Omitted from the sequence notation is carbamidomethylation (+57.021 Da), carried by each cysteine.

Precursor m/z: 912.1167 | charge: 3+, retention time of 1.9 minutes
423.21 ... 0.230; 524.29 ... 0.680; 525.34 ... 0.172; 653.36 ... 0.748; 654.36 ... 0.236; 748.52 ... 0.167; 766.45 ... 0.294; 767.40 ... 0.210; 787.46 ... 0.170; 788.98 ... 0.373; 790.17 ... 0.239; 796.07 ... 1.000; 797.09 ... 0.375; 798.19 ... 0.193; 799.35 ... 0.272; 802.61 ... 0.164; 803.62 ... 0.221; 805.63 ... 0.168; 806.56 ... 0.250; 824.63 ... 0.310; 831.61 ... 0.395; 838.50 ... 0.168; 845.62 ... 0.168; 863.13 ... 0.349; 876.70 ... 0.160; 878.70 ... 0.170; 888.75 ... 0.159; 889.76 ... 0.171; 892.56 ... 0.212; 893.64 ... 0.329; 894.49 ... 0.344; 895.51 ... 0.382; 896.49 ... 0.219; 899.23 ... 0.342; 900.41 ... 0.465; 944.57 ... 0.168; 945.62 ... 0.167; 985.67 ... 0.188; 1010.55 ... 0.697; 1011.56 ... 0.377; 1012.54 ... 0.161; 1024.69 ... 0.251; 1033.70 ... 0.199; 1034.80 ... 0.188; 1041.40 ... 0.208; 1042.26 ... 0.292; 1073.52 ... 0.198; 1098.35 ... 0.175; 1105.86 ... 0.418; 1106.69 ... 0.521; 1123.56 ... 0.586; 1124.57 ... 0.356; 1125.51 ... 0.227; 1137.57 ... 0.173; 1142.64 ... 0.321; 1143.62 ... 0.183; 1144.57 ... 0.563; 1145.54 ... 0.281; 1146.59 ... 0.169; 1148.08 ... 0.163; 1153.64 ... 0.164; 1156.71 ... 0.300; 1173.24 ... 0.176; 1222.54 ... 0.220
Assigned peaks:
423.21 → y3 or b7 2+
524.29 → y4
525.34 → y4 iso1
653.36 → y5
654.36 → y5 iso1
766.45 → y6
796.07 → y13 2+
806.56 → b14 2+
831.61 → y14 2+
863.13 → b15 2+
888.75 → y22 3+
895.51 → y7
896.49 → y7 iso1
944.57 → b8
1010.55 → y8
1011.56 → y8 iso1
1073.52 → b9
1123.56 → y9
1124.57 → y9 iso1
1144.57 → b10
1145.54 → b10 iso1
1156.71 → b20 2+
1173.24 → y20-H2O 2+
1222.54 → y10
Candidate: AHYVLM[Oxidation]NVEAPQE[Methyl]VIDELETTFR
ID confidence: weak, 55%
Other contenders: AH[Oxidation]YVLMNVEAPQE[Methyl]VIDELETTFR [very weak, 30%]; something else [very weak, 15%]
Same sequence; the site is what is uncertain.
Neutral mass: 2733.328 Da

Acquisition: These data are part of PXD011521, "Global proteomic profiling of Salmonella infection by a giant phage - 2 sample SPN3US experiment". Cells pelleted and boiled in SDS buffer; SDS-PAGE with six gel slices per lane; TCEP reduction, iodoacetamide alkylation, trypsin digestion; label-free HPLC-ESI-MS/MS on an LTQ Orbitrap Velos Pro. The peptides come from proteins digested with trypsin. Tandem mass spectra were obtained on LTQ Orbitrap Velos. Fragment masses are of low resolution, good to about 0.5 m/z.